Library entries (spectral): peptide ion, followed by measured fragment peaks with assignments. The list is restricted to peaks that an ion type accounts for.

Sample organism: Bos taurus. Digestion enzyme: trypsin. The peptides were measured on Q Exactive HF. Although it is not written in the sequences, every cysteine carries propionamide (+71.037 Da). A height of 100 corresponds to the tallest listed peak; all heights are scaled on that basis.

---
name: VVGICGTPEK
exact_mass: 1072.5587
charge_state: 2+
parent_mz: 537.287
productMz: [84.045, 84.081, 86.097, 102.055, 129.103, 130.086, 143.118, 147.113, 157.097, 171.113, 171.149, 199.145, 227.102, 256.165, 373.210, 487.752, 531.276, 705.321, 875.424]
int: [7, 9, 43, 6, 20, 5, 11, 12, 8, 6, 100, 36, 7, 19, 30, 6, 9, 33, 47]
ann: ["immonium E-H2O", "immonium K-NH3", "immonium L/I", "immonium E", "y1-H2O", "y1-NH3", "int GI-CO", "y1", "int VG", "int GI", "a2", "b2", "int PE", "b3", "y3", "y9++", "y5", "y6", "y8"]
Posterior probability: 0.99

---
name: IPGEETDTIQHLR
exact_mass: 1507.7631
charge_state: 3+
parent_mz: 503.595
productMz: [110.071, 155.082, 159.076, 175.119, 187.072, 284.125, 288.203, 384.231, 413.167, 425.262, 465.900, 492.265, 536.300, 553.320, 556.790, 649.821, 666.402, 698.343, 767.457, 882.484, 983.538]
int: [16, 25, 12, 41, 14, 12, 44, 11, 12, 48, 100, 12, 11, 75, 13, 35, 12, 35, 19, 13, 14]
ann: ["immonium H", "int PG", "int GE-CO", "y1", "int GE", "int PGE", "y2", "y6++", "int PGEE", "y3", "y12+++", "y8++", "y4-NH3", "y4", "y9++", "y11++", "y5", "y12++", "y6", "y7", "y8"]
Posterior probability: 0.99

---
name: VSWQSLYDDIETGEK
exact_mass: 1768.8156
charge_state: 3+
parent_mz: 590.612
productMz: [129.102, 130.086, 136.076, 147.113, 159.091, 187.108, 333.178, 434.222, 563.268, 791.377, 906.405]
int: [32, 26, 100, 23, 23, 11, 21, 25, 39, 21, 27]
ann: ["y1-H2O", "y1-NH3", "immonium Y", "y1", "immonium W", "b2", "y3", "y4", "y5", "y7", "y8"]
Posterior probability: 0.99

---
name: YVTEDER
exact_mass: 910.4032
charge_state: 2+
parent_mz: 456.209
productMz: [72.081, 74.060, 84.045, 88.040, 136.076, 173.128, 175.119, 201.122, 203.103, 231.097, 235.144, 263.139, 304.161, 364.187, 365.671, 402.160, 419.187, 447.201, 548.230, 631.268, 649.277, 730.333, 748.348]
int: [19, 3, 1, 2, 100, 1, 9, 2, 3, 2, 99, 14, 41, 1, 3, 2, 8, 2, 6, 1, 62, 2, 8]
ann: ["immonium V", "immonium T", "immonium E-H2O", "immonium D", "immonium Y", "int VT-CO", "y1", "int VT", "int TE-CO", "int TE", "a2", "b2", "y2", "b3", "y6-H2O++", "y3-NH3", "y3", "parent-H2O++", "y4", "y5-H2O", "y5", "y6-H2O", "y6"]
Posterior probability: 0.99